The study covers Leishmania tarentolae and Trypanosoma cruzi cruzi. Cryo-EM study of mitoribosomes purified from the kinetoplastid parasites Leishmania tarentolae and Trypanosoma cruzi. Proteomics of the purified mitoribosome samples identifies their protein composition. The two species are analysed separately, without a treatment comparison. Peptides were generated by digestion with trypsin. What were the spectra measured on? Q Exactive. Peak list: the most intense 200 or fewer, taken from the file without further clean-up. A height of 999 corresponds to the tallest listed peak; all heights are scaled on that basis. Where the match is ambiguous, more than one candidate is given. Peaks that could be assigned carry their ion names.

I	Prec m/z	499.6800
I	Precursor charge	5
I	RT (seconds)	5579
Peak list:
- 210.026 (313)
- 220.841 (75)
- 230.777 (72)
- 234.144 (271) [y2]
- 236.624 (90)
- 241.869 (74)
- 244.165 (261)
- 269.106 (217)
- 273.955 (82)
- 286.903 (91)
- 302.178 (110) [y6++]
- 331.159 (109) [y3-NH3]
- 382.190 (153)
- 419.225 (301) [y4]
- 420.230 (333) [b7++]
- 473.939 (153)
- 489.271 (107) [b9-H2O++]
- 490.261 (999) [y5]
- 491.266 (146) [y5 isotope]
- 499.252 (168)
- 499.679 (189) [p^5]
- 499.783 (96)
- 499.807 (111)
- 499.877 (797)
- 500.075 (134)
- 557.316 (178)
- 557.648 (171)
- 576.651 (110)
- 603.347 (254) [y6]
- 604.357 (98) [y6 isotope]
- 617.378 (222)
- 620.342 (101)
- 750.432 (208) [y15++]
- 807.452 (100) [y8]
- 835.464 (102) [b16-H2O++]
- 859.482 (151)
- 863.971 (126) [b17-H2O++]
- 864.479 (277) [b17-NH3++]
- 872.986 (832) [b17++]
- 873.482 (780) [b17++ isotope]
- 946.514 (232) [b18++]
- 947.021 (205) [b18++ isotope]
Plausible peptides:
- FKQHGIQVGPVRAPATGFIAANSK - 90%
Monoisotopic mass: 2493.3605 Da
Backbone bonds with an ion: 8 of 23
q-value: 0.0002
Observed mass: 2493.364 Da